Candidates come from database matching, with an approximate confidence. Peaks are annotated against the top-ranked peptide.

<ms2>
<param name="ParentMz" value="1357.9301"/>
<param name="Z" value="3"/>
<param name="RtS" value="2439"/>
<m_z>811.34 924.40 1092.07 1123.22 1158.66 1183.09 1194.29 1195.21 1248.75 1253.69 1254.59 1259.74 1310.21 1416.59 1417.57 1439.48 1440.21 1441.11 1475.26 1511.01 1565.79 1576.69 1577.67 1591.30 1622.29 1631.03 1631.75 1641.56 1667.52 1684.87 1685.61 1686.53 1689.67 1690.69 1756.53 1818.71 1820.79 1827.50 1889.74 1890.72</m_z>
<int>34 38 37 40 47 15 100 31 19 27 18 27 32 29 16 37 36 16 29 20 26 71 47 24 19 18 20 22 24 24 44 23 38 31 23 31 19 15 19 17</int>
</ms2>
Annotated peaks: y7 = 811.34; y8 +I = 924.40; y11 +DTL = 1253.69; y12 +Y = 1416.59; y13 +C[Carbamidomethyl] = 1576.69; y14 +L = 1689.67; y15 +E = 1818.71; y16 +A = 1889.74; y20(2+) = 1158.66; y22(2+) +MA = 1259.74; y23(2+) +T = 1310.21; y26(2+) +GTT = 1439.48; y27(2+) +A = 1475.26; y28(2+) +A = 1511.01; y30(2+) +TC[Carbamidomethyl] = 1641.56; y31(2+) +S = 1684.87; y34(2+) +SNA = 1820.79; b17 = 1685.61; b18 +A = 1756.53; b22(2+) = 1092.07; b25(2+) +AEL = 1248.75; b31(2+) = 1631.03; b17-H2O = 1667.52; b24-H2O(2+) = 1183.09; b30-H2O(2+) = 1565.79; b31-H2O(2+) = 1622.29; y19(2+) or b11 = 1123.22; b12 or y21(2+) = 1194.29; y11 M+1 = 1254.59; y12 M+1 = 1417.57; y13 M+1 = 1577.67; b17 M+1 = 1686.53; y14 M+1 = 1690.69; y16 M+1 = 1890.72
Interpretation: AC[Carbamidomethyl]EASNASTC[Carbamidomethyl]AAGTTTMAAQNLAELC[Carbamidomethyl]YDTLIEEGFMAK 0.99
Mods: carbamidomethylation on C2, carbamidomethylation on C10 and carbamidomethylation on C26 | Error: +0.2 ppm | Explained intensity: 88% | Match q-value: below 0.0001 | Observed mass: 4070.768 Da | Stretches of unproven order: A1-A4, S5-A7, T9-C10, G13-T15, A19-L22, D28-L30, E32-K38

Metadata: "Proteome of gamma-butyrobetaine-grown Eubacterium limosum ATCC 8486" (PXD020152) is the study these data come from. Source organism: Eubacterium limosum. Recorded for this sample: strain: ATCC 8486; genome: CP019962.1; material: cells; treatment: gamma-butyrobetaine as growth substrate; dose: 50 mM; medium: defined anaerobic low salt medium. The peptides result from digestion with trypsin. Instrument | Orbitrap Fusion. Low-resolution MS/MS; allow 0.5 m/z on fragment masses.